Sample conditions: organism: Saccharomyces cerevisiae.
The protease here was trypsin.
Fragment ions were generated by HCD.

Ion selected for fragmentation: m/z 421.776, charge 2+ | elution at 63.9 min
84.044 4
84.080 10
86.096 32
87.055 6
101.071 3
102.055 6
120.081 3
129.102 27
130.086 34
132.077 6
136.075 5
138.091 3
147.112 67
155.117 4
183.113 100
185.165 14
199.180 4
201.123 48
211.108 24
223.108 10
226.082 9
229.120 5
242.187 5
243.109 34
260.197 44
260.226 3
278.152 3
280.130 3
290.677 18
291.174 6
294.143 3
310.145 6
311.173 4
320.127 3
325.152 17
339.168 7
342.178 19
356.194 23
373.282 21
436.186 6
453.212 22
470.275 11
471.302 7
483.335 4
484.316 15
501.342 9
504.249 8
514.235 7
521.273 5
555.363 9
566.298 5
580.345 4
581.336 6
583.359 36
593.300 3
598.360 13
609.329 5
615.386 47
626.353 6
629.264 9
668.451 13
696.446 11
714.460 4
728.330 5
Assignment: KVNQLLK - confident, 99%
Modifications: none | Molecular formula: C38H71N11O10 | Calculated monoisotopic mass: 841.5385 Da | Matched intensity: 51% | Backbone bonds with an ion: 6 of 6 | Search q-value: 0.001 | Neutral mass: 841.537 Da
Peak assignments: 84.044 [Imm-Q-NH3]; 84.080 [Imm-K-NH3]; 86.096 [Imm-L/I]; 87.055 [Imm-N]; 101.071 [Imm-Q]; 129.102 [y1-H2O+]; 130.086 [y1-NH3+]; 147.112 [y1+]; 242.187 [y2-H2O+]; 260.197 [y2+]; 342.178 [int. VNQ]; 356.194 [int. NQL]; 373.282 [y3+]; 470.275 [b4+]; 483.335 [y4-H2O+]; 484.316 [y4-NH3+]; 501.342 [y4+]; 555.363 [a5+]; 583.359 [b5+]; 598.360 [y5-NH3+]; 615.386 [y5+]; 668.451 [a6+]; 696.446 [b6+]; 714.460 [y6+]